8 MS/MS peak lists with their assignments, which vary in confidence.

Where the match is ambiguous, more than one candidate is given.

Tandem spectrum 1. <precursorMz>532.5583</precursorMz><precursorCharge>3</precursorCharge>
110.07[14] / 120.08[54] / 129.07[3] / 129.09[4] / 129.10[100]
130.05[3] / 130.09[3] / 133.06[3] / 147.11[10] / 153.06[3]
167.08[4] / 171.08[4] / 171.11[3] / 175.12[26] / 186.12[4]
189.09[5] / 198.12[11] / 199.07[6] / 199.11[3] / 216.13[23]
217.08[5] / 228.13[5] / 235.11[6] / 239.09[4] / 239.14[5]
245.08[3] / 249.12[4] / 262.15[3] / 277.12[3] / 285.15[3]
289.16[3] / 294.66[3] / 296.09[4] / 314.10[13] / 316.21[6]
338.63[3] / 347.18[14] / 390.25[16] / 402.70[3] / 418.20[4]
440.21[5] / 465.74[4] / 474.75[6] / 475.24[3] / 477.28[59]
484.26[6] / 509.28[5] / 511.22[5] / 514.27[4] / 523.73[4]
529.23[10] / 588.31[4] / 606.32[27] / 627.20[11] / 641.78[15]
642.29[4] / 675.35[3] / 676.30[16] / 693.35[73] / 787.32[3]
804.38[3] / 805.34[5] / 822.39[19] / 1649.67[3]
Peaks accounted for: y1+ +R 175.12 | y3+ +SK 390.25 | y4+ +S 477.28 | y4++ 239.14 | y5+ +E 606.32 | y6+ +S 693.35 | y6++ 347.18 | y7+ +E 822.39 | b2+ +SK 216.13 | b5+ +S[Phospho]ED 627.20 | b5++ 314.10 | y5-H2O+ 588.31 | y5-H2O++ 294.66 | y6-H2O+ 675.35 | y7-H2O+ 804.38 | y7-H2O++ 402.70 | y11-H3PO4++ 641.78 | b2-H2O+ 198.12 | b2-NH3+ 199.11 | b3-H3PO4+ 285.15 | b5-H3PO4+ 529.23 | b6-H3PO4+ 676.30 | b7-H3PO4+ 805.34 | ES-CO internal 189.09 | ES-H2O internal 199.07 | ES internal 217.08 | ED internal 245.08 | FE-CO internal 249.12 | FE internal 277.12 | immonium F 120.08 | y11-H3PO4++ 13C 642.29
Possible identities:
- SKS[Phospho]EDFESESSKR	98%

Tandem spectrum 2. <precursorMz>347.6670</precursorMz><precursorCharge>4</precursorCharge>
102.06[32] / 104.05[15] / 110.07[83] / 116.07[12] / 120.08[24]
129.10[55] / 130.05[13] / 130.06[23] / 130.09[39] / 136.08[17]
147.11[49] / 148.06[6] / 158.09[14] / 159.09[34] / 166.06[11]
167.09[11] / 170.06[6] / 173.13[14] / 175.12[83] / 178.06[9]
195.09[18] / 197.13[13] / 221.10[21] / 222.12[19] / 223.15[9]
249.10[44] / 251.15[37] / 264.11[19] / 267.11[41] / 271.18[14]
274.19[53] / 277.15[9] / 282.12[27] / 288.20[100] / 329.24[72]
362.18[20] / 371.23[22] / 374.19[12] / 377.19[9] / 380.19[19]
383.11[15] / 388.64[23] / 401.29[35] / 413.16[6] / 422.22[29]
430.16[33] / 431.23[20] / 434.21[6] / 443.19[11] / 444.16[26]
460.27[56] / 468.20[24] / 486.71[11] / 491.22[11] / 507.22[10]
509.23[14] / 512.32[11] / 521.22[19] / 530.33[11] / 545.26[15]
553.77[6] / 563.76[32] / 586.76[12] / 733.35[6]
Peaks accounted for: no assignments
Possible identities: no confident match

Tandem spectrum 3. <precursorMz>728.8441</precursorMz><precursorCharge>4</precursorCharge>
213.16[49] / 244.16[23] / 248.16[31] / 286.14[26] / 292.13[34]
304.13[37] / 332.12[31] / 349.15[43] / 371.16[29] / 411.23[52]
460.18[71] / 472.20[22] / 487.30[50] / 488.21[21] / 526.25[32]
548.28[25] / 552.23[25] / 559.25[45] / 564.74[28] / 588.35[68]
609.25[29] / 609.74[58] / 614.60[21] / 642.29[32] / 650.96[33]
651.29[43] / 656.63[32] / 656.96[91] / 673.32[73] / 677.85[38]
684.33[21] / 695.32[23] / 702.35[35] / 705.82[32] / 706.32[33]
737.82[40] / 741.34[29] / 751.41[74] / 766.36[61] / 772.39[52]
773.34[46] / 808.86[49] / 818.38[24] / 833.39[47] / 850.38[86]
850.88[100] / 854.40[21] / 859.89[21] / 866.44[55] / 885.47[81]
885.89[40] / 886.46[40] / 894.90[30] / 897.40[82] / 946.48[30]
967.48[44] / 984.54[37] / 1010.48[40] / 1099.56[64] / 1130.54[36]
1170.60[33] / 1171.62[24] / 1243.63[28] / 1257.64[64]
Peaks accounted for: no assignments
Possible identities: none found

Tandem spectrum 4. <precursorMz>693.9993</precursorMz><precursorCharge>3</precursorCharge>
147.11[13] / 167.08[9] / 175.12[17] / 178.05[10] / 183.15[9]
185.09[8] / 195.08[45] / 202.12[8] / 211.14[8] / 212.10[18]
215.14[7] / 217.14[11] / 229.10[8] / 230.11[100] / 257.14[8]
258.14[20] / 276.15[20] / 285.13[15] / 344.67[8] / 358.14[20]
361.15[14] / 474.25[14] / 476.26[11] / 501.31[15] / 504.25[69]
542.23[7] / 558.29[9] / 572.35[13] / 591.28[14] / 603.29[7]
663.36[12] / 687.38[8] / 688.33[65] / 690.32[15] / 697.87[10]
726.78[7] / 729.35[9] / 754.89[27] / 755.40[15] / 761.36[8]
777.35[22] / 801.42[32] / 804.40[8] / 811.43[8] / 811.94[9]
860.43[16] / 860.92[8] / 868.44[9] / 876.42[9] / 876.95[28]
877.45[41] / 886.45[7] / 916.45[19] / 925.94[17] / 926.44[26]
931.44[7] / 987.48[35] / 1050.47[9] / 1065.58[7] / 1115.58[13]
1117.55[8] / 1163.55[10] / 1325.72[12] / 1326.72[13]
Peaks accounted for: y1+ +K 147.11 | y2+ +E 276.15 | y4+ +PM 504.25 | y5+ +S 591.28 | y6+ +P 688.33 | y6++ 344.67 | y7+ +L 801.42 | y8+ +D 916.45 | y9+ +A 987.48 | y10+ +K 1115.58 | y10++ 558.29 | y12+ +PI 1325.72 | y12++ 663.36 | y15++ +LNS[Phospho] 860.43 | y16++ +M 925.94 | b2+ +TQ 230.11 | b3+ +M 361.15 | b4+ +L 474.25 | y2-H2O+ 258.14 | y13-H3PO4++ 697.87 | y14-H3PO4++ 754.89 | y15-H3PO4++ 811.43 | y16-H3PO4++ 876.95 | b2-H2O+ 212.10 | a2+ 202.12 | PS-H2O internal 167.08 | PI-CO internal 183.15 | PS internal 185.09 | PI internal 211.14 | PM internal 229.10 | PME internal 358.14 | PSPME internal 542.23 | y14-H3PO4++ 13C 755.40 | y15-H3PO4++ 13C 811.94 | y15++ 13C 860.92 | y16-H3PO4++ 13C 877.45 | y16++ 13C 926.44 | y12+ 13C 1326.72
Possible identities:
- TQMLNS[Phospho]PIKADLPSPMEK	99%

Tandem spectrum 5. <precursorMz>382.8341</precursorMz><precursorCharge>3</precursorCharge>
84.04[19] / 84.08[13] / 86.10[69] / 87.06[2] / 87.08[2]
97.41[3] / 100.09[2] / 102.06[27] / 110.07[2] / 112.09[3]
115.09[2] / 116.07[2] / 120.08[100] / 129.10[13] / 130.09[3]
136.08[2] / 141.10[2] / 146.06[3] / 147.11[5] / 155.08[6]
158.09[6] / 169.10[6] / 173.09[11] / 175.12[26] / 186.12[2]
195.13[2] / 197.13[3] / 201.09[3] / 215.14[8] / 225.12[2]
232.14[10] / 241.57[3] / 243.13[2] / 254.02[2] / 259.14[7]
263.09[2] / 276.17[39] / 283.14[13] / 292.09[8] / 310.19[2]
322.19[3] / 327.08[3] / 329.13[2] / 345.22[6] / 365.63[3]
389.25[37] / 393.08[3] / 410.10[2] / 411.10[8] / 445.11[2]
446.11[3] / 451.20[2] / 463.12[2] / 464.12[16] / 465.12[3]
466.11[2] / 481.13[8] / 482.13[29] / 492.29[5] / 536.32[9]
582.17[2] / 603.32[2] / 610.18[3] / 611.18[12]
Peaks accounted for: y1+ +K 147.11 | y2+ +Q[Deamidated] 276.17 | y3+ +L 389.25 | y3++ 195.13 | y4+ +F 536.32 | b3+ +Y[Phospho]TH 482.13 | b3++ 241.57 | b4+ +Q[Deamidated] 611.18 | y1-H2O+ 129.10 | y1-NH3+ 130.09 | y2-NH3+ 259.14 | b2-H2O+ 327.08 | b3-H2O+ 464.12 | LQ[Deamidated]-CO internal 215.14 | LQ[Deamidated] internal 243.13 | immonium K-NH3 84.08 | immonium L/I 86.10 | immonium H 110.07 | immonium F 120.08 | immonium Y 136.08 | b3-H2O+ 13C 465.12
Possible identities:
- Y[Phospho]THQ[Deamidated]FLQ[Deamidated]K	95%

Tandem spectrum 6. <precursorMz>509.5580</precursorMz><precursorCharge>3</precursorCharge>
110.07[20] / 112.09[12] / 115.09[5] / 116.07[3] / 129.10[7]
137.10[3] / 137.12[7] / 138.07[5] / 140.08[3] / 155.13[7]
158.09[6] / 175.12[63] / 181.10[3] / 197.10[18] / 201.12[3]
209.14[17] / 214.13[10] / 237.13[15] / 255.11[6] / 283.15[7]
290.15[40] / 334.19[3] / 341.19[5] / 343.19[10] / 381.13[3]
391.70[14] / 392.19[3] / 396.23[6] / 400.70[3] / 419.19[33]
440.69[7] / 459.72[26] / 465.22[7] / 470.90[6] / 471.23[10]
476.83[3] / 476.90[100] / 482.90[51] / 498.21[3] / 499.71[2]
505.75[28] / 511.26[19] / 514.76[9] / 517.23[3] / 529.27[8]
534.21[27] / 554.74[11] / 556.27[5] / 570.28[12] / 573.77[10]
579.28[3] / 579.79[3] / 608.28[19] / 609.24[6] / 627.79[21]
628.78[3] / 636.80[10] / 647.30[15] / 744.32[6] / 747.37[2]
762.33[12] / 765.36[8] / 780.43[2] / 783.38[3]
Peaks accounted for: y1+ +R 175.12 | y2+ +D 290.15 | y3+ +E 419.19 | y4+ +D 534.21 | y5+ +L 647.30 | y6+ +D 762.33 | y7++ +R 459.72 | y8++ +D 517.23 | y9++ +I 573.77 | b2+ +GR 214.13 | b3+ +S[Phospho] 381.13 | b5+ +ID 609.24 | b7++ +RD 440.69 | b9++ +LD 554.74 | y1-NH3+ 158.09 | y6-H2O+ 744.32 | y10-H3PO4++ 608.28 | b2-NH3+ 197.10 | b3-H3PO4+ 283.15 | b4-H3PO4+ 396.23 | b5-H3PO4+ 511.26 | b6-H3PO4++ 334.19 | b7-H3PO4++ 391.70 | b9-H3PO4++ 505.75 | b10-H3PO4++ 570.28 | b11-H3PO4++ 627.79 | p-H3PO4+++ 476.90 | immonium R-NH3 112.09
Possible identities:
- GRS[Phospho]IDRDLDEDR	99%

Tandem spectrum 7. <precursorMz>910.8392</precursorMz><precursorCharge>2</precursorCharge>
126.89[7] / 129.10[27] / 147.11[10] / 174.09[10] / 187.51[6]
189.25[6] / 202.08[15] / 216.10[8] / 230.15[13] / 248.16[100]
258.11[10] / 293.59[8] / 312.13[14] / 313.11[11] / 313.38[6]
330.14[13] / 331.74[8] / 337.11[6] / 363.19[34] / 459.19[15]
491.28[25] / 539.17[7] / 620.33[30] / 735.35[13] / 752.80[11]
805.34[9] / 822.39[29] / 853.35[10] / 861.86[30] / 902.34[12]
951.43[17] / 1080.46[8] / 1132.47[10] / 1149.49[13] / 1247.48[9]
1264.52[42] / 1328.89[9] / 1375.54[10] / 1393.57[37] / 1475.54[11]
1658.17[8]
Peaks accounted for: y1+ +K 147.11 | y2+ +T 248.16 | y3+ +D 363.19 | y4+ +K 491.28 | y5+ +E 620.33 | y6+ +D 735.35 | y7+ +S 822.39 | y8+ +E 951.43 | y9+ +E 1080.46 | y10+ +S[Phospho] 1247.48 | b2+ +NS 202.08 | b3+ +Q 330.14 | b4+ +E 459.19 | y1-H2O+ 129.10 | y2-H2O+ 230.15 | y10-H3PO4+ 1149.49 | y11-H3PO4+ 1264.52 | y12-H3PO4+ 1393.57 | b3-H2O+ 312.13 | b3-NH3+ 313.11 | b13-H3PO4+ 1475.54 | a2+ 174.09 | p-H3PO4++ 861.86 | p-NH3++ 902.34 | SQ internal 216.10 | QE internal 258.11
Possible identities:
- NSQEDS[Phospho]EESDEKDTK	99%

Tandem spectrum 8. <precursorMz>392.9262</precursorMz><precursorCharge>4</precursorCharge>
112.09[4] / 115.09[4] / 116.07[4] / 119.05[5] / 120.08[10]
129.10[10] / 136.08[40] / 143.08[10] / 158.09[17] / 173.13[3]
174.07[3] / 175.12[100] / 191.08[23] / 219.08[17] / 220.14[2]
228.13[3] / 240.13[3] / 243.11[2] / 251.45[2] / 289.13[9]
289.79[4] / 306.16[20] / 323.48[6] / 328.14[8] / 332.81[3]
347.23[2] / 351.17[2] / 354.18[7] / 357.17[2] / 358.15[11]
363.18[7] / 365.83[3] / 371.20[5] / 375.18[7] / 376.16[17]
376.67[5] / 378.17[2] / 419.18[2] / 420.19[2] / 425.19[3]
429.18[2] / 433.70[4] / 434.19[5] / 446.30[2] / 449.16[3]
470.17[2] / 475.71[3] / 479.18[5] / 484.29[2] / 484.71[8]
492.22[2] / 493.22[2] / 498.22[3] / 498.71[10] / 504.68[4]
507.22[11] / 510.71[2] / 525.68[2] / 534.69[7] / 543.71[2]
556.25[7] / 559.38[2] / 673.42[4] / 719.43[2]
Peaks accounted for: no assignments
Possible identities: unassigned

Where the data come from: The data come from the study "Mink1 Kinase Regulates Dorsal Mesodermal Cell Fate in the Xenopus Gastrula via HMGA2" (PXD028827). The sample was obtained from Xenopus tropicalis. Measured on LTQ Orbitrap Elite.